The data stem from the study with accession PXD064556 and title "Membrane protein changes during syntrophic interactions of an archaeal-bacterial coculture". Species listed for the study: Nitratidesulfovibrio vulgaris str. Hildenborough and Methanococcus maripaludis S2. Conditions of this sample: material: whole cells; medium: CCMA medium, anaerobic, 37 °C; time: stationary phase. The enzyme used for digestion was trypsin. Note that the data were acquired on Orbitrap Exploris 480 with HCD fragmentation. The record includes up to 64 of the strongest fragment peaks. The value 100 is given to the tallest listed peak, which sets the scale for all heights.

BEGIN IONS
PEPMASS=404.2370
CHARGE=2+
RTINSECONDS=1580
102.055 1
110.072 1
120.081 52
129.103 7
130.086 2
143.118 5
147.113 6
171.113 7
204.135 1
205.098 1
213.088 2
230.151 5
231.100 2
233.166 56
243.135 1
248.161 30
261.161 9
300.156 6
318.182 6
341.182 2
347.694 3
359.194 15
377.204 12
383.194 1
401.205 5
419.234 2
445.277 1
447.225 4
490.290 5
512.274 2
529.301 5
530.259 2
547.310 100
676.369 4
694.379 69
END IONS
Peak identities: [(147.113, "y1 +K"), (248.161, "y2 +T"), (377.204, "y3 +E"), (490.290, "y4 +I"), (547.310, "y5 +G"), (694.379, "y6 +F"), (347.694, "y6++"), (261.161, "b2 +LF"), (318.182, "b3 +G"), (129.103, "y1-H2O"), (130.086, "y1-NH3"), (230.151, "y2-H2O"), (359.194, "y3-H2O"), (529.301, "y5-H2O"), (676.369, "y6-H2O"), (233.166, "a2"), (143.118, "internal GI-CO"), (171.113, "internal GI"), (205.098, "internal FG"), (213.088, "internal ET-H2O"), (231.100, "internal ET"), (243.135, "internal IE"), (300.156, "internal GIE"), (401.205, "internal GIET"), (447.225, "internal FGIE"), (102.055, "immonium E"), (120.081, "immonium F")]
Best candidate: LFGIETK
Est. probability: 0.99
Next best: none in contention
PTMs: none; Share of listed intensity explained: 97%; Bond coverage: 6 of 6; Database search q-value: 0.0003; Source protein: Glutamine synthetase, type III (glnN, Q72CM5); Location: 208-214; Organism: Nitratidesulfovibrio vulgaris; Residues whose order the peaks leave open: none